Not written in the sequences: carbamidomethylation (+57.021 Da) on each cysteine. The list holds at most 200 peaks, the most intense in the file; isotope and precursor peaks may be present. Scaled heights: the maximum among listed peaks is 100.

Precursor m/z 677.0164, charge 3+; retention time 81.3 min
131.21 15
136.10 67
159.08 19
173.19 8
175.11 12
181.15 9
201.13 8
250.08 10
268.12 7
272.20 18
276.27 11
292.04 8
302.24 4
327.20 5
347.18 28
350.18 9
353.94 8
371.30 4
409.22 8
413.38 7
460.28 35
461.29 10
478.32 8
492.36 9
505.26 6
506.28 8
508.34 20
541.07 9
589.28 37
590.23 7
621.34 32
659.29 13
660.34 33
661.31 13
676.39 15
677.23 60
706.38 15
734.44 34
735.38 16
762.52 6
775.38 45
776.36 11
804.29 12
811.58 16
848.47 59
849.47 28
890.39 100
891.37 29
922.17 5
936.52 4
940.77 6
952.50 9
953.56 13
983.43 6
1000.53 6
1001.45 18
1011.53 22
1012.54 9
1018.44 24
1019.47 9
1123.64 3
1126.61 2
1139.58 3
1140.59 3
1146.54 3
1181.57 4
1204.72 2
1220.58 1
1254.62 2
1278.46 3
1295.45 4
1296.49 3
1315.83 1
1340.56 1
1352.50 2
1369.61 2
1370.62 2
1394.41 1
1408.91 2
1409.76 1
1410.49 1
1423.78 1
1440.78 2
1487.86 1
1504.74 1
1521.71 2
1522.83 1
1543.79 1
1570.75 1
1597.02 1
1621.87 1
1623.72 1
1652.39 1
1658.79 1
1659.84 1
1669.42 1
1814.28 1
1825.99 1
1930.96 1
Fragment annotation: nothing assigned
Matches: no confident match
Neutral mass: 2028.027 Da

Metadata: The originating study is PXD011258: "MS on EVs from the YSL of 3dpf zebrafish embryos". Taxon: Danio rerio. Embryos dissociated with collagenase I; exosomes isolated from supernatant by ultracentrifugation; GFP-trap enrichment; nanoLC C18 100 min gradient on Orbitrap Fusion, HCD with ion trap MS2. Sample details: material: extracellular vesicles. The peptides result from digestion with trypsin. Spectra were acquired by HCD fragmentation; the instrument was LTQ Orbitrap. Fragment m/z values are accurate only to about 0.5.